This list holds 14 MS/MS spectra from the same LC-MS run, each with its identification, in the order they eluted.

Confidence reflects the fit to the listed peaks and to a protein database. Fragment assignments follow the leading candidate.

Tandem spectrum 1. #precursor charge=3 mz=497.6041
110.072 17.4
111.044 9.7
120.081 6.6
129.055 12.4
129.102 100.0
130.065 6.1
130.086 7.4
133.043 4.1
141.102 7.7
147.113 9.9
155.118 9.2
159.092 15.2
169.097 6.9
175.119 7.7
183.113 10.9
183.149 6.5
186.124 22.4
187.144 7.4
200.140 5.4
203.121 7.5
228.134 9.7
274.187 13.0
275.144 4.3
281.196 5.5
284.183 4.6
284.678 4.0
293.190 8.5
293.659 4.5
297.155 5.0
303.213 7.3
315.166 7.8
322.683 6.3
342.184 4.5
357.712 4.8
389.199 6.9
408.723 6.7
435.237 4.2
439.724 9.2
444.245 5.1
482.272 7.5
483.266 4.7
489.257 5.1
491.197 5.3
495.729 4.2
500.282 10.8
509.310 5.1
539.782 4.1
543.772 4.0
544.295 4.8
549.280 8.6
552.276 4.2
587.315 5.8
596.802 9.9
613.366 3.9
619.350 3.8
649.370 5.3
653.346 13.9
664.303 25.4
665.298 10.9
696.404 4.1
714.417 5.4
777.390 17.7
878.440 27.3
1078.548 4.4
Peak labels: 147.11: y1 +K, 435.24: y3 +C[Carbamidomethyl]K, 549.28: y4 +N, 275.14: y4 2+, 664.30: y5 +D, 777.39: y6 +L, 389.20: y6 2+, 878.44: y7 +T, 439.72: y7 2+, 1078.55: y9 +SI, 539.78: y9 2+, 596.80: y10 2+ +N, 653.35: y11 2+ +I, 186.12: b2 +GK, 500.28: b5 +INS, 613.37: b6 +I, 714.42: b7 +T, 357.71: b7 2+, 129.10: y1-H2O, 130.09: y1-NH3, 169.10: b2-NH3, 281.20: b3-H2O, 141.10: b3-H2O 2+, 482.27: b5-H2O, 696.40: b7-H2O, 297.16: int. INS-H2O, 315.17: int. INS, 133.04: imm C(cam)
Top hit: GKINSITLDNC[Carbamidomethyl]KK [firm, 99%]
Calculated mass: 1489.7923 Da; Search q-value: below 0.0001; Protein: Adenylyl cyclase-associated protein (NEMVEDRAFT_v1g161560, A7RQH5); Order taken from the database: G1-K2, C11-K12

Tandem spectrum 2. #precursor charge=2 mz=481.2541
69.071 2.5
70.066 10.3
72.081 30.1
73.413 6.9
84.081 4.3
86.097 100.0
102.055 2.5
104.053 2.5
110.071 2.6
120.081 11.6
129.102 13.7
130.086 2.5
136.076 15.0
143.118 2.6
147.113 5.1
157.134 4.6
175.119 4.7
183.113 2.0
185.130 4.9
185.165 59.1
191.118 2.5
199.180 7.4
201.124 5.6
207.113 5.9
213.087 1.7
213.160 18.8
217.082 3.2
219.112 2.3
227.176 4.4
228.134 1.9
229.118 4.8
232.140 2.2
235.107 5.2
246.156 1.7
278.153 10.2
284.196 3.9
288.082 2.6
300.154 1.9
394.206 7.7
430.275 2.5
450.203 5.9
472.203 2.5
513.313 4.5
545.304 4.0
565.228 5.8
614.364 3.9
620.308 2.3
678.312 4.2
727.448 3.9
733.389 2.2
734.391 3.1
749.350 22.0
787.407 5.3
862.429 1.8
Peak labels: 147.11: y1 +K, 278.15: y2 +M, 450.20: y4 +GD, 565.23: y5 +D, 678.31: y6 +L, 749.35: y7 +A, 862.43: y8 +I, 213.16: b2 +VI, 284.20: b3 +A, 129.10: y1-H2O, 130.09: y1-NH3, 185.17: a2, 157.13: int. IA-CO, 185.13: int. IA, 201.12: int. LD-CO, 229.12: int. LD, 288.08: int. DGD, 300.15: int. ALD, 72.08: imm V, 84.08: imm K-NH3, 86.10: imm L/I, 104.05: imm M
Top hit: VIALDGDMK [firm, 99%]
Calculated mass: 960.4950 Da; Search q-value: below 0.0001; Protein: transketolase (NEMVEDRAFT_v1g162417, A7RT86); Order taken from the database: G6-D7

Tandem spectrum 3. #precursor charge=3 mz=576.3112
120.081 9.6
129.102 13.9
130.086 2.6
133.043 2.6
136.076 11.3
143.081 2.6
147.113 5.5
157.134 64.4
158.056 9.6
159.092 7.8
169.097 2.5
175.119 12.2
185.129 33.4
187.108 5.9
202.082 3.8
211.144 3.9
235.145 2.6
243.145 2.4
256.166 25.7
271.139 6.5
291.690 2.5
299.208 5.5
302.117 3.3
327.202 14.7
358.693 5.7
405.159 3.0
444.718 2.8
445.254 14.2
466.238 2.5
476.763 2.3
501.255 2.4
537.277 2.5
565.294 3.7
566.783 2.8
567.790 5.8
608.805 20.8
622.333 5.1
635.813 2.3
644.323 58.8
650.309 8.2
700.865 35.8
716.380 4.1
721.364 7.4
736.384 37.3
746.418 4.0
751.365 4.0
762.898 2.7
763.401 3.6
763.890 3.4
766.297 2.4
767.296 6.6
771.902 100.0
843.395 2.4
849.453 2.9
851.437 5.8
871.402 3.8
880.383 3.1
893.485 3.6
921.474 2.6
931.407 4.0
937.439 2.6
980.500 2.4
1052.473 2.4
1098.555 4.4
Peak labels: 175.12: y1 +R, 445.25: y4 +NGV, 716.38: y6 +RD, 358.69: y6 2+, 444.72: y8 2+ +GD, 501.26: y9 2+ +I, 565.29: y10 2+ +Q, 608.81: y11 2+ +S, 644.32: y12 2+ +A, 700.87: y13 2+ +I, 736.38: y14 2+ +A, 771.90: y15 2+ +A, 185.13: b2 +AI, 256.17: b3 +A, 327.20: b4 +A, 871.40: y8-NH3, 635.81: y12-NH3 2+, 762.90: y15-H2O 2+, 157.13: a2, 299.21: a4, 143.08: int. AA, 271.14: int. NGV, 763.40: y15-H2O 2+ 13C
Top hit: AIAAIASQIGDRDNGVR [firm, 99%]
Calculated mass: 1725.9122 Da; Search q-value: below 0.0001; Protein: TOG domain-containing protein (NEMVEDRAFT_v1g183698, A7RZB8); Order taken from the database: A1-I2, G10-D11, R12-D13, N14-V16

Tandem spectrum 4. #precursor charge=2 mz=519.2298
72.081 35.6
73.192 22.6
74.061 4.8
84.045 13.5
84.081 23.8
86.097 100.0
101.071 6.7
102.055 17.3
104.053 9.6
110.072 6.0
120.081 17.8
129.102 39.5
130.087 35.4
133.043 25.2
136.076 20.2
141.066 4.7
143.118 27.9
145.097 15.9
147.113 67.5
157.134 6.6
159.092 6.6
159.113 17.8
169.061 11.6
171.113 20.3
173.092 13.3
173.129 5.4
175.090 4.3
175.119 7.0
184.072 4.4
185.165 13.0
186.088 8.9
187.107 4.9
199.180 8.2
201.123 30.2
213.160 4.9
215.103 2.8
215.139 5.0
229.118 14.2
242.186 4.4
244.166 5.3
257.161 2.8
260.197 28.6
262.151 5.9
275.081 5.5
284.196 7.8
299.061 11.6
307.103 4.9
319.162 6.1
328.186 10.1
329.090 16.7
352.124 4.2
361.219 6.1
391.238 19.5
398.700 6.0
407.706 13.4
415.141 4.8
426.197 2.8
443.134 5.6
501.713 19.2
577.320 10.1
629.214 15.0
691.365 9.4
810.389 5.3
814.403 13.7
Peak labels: 147.11: y1 +K, 260.20: y2 +L, 391.24: y3 +M, 577.32: y4 +W, 691.37: y5 +N, 426.20: y6 2+ +C[Carbamidomethyl], 129.10: y1-H2O, 130.09: y1-NH3, 242.19: y2-H2O, 169.06: b2-H2O, 329.09: b3-H2O, 443.13: b4-H2O, 629.21: b5-H2O, 102.06: a1, 84.05: imm E-H2O, 84.08: imm K-NH3, 86.10: imm L/I, 104.05: imm M, 133.04: imm C(cam), 159.09: imm W
Top hit: EGC[Carbamidomethyl]NWMLK [firm, 99%]
Calculated mass: 1036.4470 Da; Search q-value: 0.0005; Protein: NADH dehydrogenase [ubiquinone] flavoprotein 1, mitochondrial (NEMVEDRAFT_v1g181539, A7RST7); Order taken from the database: E1-G2

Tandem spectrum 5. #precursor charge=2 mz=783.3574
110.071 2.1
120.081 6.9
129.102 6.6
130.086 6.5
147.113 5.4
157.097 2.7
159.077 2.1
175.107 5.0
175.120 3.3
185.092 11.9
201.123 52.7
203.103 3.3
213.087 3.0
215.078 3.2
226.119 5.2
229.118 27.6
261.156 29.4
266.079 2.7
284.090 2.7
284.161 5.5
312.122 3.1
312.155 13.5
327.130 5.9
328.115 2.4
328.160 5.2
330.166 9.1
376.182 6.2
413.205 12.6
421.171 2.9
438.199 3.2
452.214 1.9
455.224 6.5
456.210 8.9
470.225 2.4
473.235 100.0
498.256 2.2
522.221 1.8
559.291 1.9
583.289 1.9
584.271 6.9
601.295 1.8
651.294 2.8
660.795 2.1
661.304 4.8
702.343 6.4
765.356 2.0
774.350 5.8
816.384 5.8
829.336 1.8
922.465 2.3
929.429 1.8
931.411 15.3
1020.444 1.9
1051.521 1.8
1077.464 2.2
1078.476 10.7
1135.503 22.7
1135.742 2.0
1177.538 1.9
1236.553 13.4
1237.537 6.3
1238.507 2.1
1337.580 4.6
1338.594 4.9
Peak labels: 147.11: y1 +K, 261.16: y2 +N, 376.18: y3 +D, 473.24: y4 +P, 601.30: y5 +Q, 702.34: y6 +T, 816.38: y7 +N, 931.41: y8 +D, 1078.48: y9 +F, 1135.50: y10 +G, 1236.55: y11 +T, 229.12: b2 +DL, 330.17: b3 +T, 129.10: y1-H2O, 130.09: y1-NH3, 455.22: y4-H2O, 456.21: y4-NH3, 583.29: y5-H2O, 584.27: y5-NH3, 660.80: y12-NH3 2+, 312.16: b3-H2O, 413.21: b4-H2O, 470.23: b5-H2O, 201.12: a2, 774.35: precursor-H2O 2+, 159.08: int. TG, 175.11: int. TT-CO, 185.09: int. PD-CO, 203.10: int. TT, 213.09: int. PD, 226.12: int. QP, 327.13: int. PDN, 421.17: int. TGFD, 120.08: imm F
Top hit: DLTTGFDNTQPDNK [firm, 99%]
Calculated mass: 1564.7005 Da; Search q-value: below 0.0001; Protein: Phosphoglucomutase-2 (NEMVEDRAFT_v1g163252, A7RVP4); Order taken from the database: D1-L2

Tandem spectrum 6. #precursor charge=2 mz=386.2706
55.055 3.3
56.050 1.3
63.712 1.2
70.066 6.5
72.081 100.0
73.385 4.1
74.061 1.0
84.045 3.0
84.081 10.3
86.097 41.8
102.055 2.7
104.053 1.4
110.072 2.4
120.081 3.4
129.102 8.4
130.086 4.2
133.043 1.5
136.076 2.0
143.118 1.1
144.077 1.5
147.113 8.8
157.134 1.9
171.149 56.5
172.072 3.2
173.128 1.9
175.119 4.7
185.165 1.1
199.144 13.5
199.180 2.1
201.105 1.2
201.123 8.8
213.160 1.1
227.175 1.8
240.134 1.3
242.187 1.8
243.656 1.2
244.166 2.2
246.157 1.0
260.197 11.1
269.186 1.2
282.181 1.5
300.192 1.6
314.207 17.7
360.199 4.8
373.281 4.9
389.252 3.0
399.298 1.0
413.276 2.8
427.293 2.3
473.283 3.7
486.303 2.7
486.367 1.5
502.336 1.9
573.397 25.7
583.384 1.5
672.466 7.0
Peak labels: 147.11: y1 +K, 260.20: y2 +I, 373.28: y3 +L, 486.37: y4 +L, 573.40: y5 +S, 672.47: y6 +V, 199.14: b2 +VV, 129.10: y1-H2O, 130.09: y1-NH3, 242.19: y2-H2O, 171.15: a2, 173.13: int. SL-CO, 199.18: int. LL-CO, 201.12: int. SL, 227.18: int. LL, 282.18: int. VSL-H2O, 300.19: int. VSL, 314.21: int. SLL, 413.28: int. VSLL, 427.29: int. SLLI, 72.08: imm V, 84.08: imm K-NH3, 86.10: imm L/I
Top hit: VVSLLIK [firm, 99%]
Calculated mass: 770.5266 Da; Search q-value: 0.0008; Protein: Hypoxanthine phosphoribosyltransferase (NEMVEDRAFT_v1g131270, A7STM7); Order taken from the database: none

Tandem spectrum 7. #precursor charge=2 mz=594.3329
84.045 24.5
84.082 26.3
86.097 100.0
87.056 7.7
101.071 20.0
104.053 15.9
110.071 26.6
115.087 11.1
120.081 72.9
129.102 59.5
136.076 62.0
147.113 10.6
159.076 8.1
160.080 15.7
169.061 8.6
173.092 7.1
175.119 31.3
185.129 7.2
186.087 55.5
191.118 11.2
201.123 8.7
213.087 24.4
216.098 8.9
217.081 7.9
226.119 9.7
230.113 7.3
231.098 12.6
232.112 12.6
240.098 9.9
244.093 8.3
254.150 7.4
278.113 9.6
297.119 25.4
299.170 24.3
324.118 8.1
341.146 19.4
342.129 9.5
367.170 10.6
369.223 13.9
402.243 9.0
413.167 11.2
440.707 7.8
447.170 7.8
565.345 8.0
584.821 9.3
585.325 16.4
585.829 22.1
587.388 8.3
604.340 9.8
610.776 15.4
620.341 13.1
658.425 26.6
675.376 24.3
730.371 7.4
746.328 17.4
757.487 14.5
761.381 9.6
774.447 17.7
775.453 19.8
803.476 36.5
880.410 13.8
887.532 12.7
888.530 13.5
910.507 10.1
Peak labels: 175.12: y1 +R, 803.48: y7, 402.24: y7 2+, 186.09: b2 +QG, 169.06: b2-NH3, 240.10: b3-NH3, 297.12: b4-NH3, 367.17: b5-H2O, 101.07: a1, 585.33: precursor-H2O 2+, 226.12: int. GAP, 84.05: imm Q-NH3, 86.10: imm L/I, 120.08: imm F, 585.83: precursor-H2O 2+ 13C
Top hit: QGAGAPATVIFR [good, 90%]
Calculated mass: 1186.6459 Da; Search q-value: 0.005; Protein: Uncharacterized protein (NEMVEDRAFT_v1g241555, A7RYG2); Order taken from the database: Q1-G2, A3-A5, P6-F11

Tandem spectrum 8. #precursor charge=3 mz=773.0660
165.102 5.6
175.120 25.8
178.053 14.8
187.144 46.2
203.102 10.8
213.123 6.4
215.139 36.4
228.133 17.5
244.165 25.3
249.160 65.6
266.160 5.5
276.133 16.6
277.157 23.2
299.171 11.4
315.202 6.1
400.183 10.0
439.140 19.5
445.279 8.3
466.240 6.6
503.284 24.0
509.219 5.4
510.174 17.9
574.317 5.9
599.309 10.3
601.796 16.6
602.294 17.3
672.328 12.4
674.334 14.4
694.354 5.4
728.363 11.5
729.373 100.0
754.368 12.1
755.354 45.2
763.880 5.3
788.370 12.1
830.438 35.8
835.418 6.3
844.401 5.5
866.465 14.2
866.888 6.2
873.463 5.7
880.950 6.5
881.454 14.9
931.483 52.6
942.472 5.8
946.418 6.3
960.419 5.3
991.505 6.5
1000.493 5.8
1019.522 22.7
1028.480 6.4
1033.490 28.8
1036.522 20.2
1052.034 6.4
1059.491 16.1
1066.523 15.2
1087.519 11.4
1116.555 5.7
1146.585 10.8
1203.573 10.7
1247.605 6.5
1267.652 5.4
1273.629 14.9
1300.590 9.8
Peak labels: 445.28: y4, 574.32: y5 +E, 830.44: y8 +GAQ, 931.48: y9 +T, 466.24: y9 2+, 1052.03: y20 2+, 215.14: b2 +TI, 601.80: b11 2+, 1273.63: b12 +A, 1036.52: b20 2+, 835.42: y16-H2O 2+, 763.88: b15-H2O 2+, 187.14: a2, 299.17: int. AQV, 400.18: int. AQEA, 602.29: b11 2+ 13C
Top hit: TILSSQKEAEDAITGAQEAQVK [good, 90%]
Calculated mass: 2316.1809 Da; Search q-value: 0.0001; Protein: MICOS complex subunit MIC60 (NEMVEDRAFT_v1g50774, A7SYX7); Order taken from the database: T1-I2, L3-D11, G15-Q17, A19-Q20, V21-K22

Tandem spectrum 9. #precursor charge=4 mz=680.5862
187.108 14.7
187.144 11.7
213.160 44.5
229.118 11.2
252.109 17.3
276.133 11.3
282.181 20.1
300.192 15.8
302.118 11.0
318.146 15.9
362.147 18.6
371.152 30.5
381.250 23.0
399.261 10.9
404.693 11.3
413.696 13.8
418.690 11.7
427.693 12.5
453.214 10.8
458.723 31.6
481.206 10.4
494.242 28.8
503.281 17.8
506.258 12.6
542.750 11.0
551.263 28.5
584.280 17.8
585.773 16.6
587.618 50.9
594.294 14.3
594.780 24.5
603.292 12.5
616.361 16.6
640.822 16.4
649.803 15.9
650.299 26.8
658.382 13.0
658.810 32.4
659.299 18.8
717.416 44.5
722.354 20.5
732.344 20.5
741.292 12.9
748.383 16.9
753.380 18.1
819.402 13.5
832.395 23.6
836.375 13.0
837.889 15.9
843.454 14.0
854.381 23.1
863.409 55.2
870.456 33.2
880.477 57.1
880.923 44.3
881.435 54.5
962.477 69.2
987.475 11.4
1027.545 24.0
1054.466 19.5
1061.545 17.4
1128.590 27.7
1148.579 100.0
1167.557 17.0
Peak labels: 503.28: y4, 616.36: y5 +L, 717.42: y6 +T, 880.48: y7 +Y, 1027.55: y8 +F, 1128.59: y9 +T, 252.11: b2 +NH, 458.72: b8 2+, 987.48: b9 +A, 494.24: b9 2+, 551.26: b10 2+ +N, 594.78: b11 2+ +S, 658.81: b12 2+ +Q, 732.34: b13 2+ +F, 542.75: b10-NH3 2+, 585.77: b11-H2O 2+, 649.80: b12-H2O 2+, 650.30: b12-NH3 2+, 837.89: b15-H2O 2+
Top hit: NHLHSVNNANSQFQTFYTLDQIK [firm, 99%]
Calculated mass: 2718.3150 Da; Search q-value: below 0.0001; Protein: Sterol carrier protein 2 (NEMVEDRAFT_v1g207642, A7S6P2); Order taken from the database: N1-H2, L3-N8, D20-K23

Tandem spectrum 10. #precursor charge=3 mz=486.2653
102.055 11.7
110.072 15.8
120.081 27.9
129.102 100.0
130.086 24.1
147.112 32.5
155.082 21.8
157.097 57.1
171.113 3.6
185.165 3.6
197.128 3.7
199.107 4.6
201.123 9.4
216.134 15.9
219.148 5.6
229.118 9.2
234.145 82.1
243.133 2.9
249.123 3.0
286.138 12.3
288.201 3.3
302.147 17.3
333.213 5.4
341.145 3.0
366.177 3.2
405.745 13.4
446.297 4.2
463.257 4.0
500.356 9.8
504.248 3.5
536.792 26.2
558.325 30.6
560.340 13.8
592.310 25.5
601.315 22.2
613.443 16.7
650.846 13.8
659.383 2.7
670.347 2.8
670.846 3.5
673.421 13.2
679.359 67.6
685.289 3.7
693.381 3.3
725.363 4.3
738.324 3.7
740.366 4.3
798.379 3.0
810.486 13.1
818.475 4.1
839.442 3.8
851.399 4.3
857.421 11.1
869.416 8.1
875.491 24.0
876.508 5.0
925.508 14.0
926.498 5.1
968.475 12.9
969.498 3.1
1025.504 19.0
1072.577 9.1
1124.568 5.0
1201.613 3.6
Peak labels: 147.11: y1 +K, 234.15: y2 +S, 333.21: y3 +V, 446.30: y4 +L, 560.34: y5 +N, 673.42: y6 +L, 810.49: y7 +H, 405.75: y7 2+, 925.51: y8 +D, 463.26: y8 2+, 1072.58: y9 +F, 536.79: y9 2+, 1201.61: y10 +E, 601.32: y10 2+, 650.85: y11 2+ +V, 679.36: y12 2+ +G, 157.10: b2 +VG, 1124.57: b10, 130.09: y1-NH3, 216.13: y2-H2O, 592.31: y10-H2O 2+, 670.35: y12-H2O 2+, 670.85: y12-NH3 2+, 129.10: a2, 201.12: int. VE-CO, 229.12: int. VE, 286.14: int. GVE, 366.18: int. DHL, 102.06: imm E, 110.07: imm H, 120.08: imm F
Top hit: VGVEFDHLNLVSK [firm, 99%]
Calculated mass: 1455.7722 Da; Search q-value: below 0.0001; Protein: Creatinase (NEMVEDRAFT_v1g166808, A7S5W0); Order taken from the database: none

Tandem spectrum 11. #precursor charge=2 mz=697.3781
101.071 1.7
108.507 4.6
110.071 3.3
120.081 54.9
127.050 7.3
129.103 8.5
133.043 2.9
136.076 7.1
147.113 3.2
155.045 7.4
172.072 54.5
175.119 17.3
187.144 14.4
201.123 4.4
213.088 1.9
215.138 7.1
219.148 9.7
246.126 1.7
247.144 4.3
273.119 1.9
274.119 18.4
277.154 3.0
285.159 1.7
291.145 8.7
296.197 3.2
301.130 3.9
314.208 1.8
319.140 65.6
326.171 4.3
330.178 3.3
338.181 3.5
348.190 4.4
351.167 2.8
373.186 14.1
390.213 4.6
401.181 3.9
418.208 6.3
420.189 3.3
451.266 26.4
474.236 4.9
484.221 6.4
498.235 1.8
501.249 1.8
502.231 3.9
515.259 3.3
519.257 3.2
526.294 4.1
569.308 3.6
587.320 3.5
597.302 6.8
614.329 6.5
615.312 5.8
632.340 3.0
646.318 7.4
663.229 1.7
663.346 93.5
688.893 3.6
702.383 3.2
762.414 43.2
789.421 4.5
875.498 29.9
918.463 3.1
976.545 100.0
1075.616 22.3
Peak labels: 175.12: y1 +R, 338.18: y2 +Y, 451.27: y3 +L, 663.35: y5 +PD, 762.41: y6 +V, 875.50: y7 +L, 976.55: y8 +T, 1075.62: y9 +V, 172.07: b2 +GN, 319.14: b3 +F, 418.21: b4 +V, 519.26: b5 +T, 632.34: b6 +L, 646.32: y5-NH3, 155.05: b2-NH3, 301.13: b3-H2O, 401.18: b4-NH3, 501.25: b5-H2O, 502.23: b5-NH3, 614.33: b6-H2O, 615.31: b6-NH3, 291.15: a3, 390.21: a4, 187.14: int. TL-CO, 201.12: int. VT, 213.09: int. PD, 215.14: int. TL, 219.15: int. FV-CO, 247.14: int. FV, 277.15: int. LY, 296.20: int. VTL-H2O, 314.21: int. VTL, 326.17: int. PDL, 330.18: int. FVT-H2O, 348.19: int. FVT, 120.08: imm F, 136.08: imm Y
Top hit: GNFVTLVPDLYR [firm, 99%]
Calculated mass: 1392.7402 Da; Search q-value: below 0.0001; Protein: Dienelactone hydrolase domain-containing protein (NEMVEDRAFT_v1g164392, A7RZ37); Order taken from the database: G1-N2, P8-D9

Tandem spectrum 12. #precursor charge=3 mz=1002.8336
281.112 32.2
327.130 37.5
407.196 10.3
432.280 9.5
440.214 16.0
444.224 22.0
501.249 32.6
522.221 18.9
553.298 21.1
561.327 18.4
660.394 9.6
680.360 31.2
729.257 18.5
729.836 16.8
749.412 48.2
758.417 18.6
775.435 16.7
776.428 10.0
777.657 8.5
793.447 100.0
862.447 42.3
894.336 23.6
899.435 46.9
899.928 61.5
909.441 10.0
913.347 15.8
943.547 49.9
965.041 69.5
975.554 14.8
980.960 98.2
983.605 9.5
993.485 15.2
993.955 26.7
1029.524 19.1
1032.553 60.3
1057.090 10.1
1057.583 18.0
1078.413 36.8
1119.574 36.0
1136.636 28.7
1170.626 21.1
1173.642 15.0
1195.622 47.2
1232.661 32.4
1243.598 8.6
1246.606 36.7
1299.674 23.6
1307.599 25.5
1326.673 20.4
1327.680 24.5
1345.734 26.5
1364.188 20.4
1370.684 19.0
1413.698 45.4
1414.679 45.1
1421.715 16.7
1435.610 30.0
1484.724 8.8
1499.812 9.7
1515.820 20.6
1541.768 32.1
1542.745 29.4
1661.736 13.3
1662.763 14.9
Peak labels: 281.11: y2 +DF, 894.34: y7, 1078.41: y9 +PS, 1435.61: y12 +NSR, 1661.74: y14 +IL, 680.36: b6, 793.45: b7 +I, 1119.57: b10 +PND, 1232.66: b11 +I, 1345.73: b12 +I, 965.04: b17 2+, 1057.09: b19 2+ +PS, 993.49: y17-NH3 2+, 775.44: b7-H2O, 776.43: b7-NH3, 327.13: int. PND, 440.21: int. IPND, 553.30: int. PNDII, 729.26: int. PEEEED, 1057.58: b19 2+ 13C
Top hit: KYSTSIIPNDIIILNSRPSPEEEEDF [good, 90%]
Calculated mass: 3005.4870 Da; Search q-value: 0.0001; Protein: Single-stranded DNA-binding protein, mitochondrial (NEMVEDRAFT_v1g211253, A7SEZ5); Order taken from the database: K1-I6, P8-D10, N15-R17, P18-S19, P20-E24, D25-F26

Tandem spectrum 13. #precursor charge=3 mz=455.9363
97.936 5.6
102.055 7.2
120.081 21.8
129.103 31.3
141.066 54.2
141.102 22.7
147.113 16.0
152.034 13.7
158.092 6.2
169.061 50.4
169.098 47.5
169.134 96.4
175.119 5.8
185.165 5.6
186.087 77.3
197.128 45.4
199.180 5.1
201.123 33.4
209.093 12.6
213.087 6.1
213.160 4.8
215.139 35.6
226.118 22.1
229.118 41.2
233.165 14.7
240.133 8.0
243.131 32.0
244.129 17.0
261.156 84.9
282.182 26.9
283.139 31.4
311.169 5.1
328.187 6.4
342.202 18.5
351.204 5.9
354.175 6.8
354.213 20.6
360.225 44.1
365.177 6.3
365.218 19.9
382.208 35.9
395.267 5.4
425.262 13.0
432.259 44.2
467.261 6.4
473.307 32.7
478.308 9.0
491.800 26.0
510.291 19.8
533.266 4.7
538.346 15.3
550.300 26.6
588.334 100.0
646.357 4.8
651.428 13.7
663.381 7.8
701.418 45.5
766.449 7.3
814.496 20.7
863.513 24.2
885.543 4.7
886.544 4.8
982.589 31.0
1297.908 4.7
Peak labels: 175.12: y1 +R, 425.26: y3 +IH, 538.35: y4 +L, 651.43: y5 +L, 766.45: y6 +D, 863.51: y7 +P, 432.26: y7 2+, 243.13: b2 +LE, 158.09: y1-NH3, 215.14: a2, 102.06: imm E, 120.08: imm F
Top hit: LELFPDLLIHR [good, 90%]
Calculated mass: 1364.7816 Da; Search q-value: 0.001; Protein: HECT-type E3 ubiquitin transferase (NEMVEDRAFT_v1g170394, A7SGI6); Order taken from the database: L1-E2, L3-F4, I9-H10

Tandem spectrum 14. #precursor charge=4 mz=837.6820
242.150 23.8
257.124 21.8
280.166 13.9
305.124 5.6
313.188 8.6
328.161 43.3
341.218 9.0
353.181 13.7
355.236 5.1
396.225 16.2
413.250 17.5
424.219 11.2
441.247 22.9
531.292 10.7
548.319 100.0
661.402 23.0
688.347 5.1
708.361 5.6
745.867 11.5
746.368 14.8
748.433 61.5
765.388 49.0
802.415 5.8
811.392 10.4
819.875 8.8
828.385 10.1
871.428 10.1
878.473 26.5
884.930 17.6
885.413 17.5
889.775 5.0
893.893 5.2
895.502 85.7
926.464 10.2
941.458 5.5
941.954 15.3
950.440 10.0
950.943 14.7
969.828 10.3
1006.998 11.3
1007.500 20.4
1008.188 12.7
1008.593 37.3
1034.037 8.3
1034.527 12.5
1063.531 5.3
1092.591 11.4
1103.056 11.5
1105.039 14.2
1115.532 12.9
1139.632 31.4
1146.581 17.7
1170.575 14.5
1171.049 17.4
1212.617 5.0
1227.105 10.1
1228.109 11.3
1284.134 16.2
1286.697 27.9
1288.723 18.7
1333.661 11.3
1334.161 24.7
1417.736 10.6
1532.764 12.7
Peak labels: 548.32: y4, 661.40: y5 +L, 748.43: y6 +S, 895.50: y7 +F, 1008.59: y8 +L, 1139.63: y9 +M, 1286.70: y10 +F, 1417.74: y11 +M, 1532.76: y12 +D, 1034.04: y18 2+, 1284.13: y22 2+, 1333.66: y23 2+ +V, 969.83: y25 3+ +LQ, 328.16: b4, 441.25: b5 +I, 1105.04: b21 2+, 1170.58: b22 2+ +M, 1227.11: b23 2+ +L, 531.29: y4-NH3, 878.47: y7-NH3, 424.22: b5-NH3, 413.25: a5, 242.15: int. QI, 257.12: int. GAQ, 313.19: int. AQI, 341.22: int. LQV, 355.24: int. QIL, 1334.16: y23 2+ 13C
Top hit: AGAQILQVFESHGGLLGHDMFMLFSLPYLR [good, 90%]
Calculated mass: 3346.6995 Da; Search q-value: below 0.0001; Order taken from the database: A1-Q4, L6-Q7, F9-H12, G13-H18, P27-R30

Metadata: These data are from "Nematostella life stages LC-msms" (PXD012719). Sample species: Nematostella vectensis. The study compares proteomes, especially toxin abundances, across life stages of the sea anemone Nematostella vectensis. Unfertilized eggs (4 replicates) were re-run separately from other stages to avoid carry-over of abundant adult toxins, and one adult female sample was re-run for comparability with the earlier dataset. For digestion, trypsin was used. The instrument was Q Exactive, and the fragmentation method was HCD.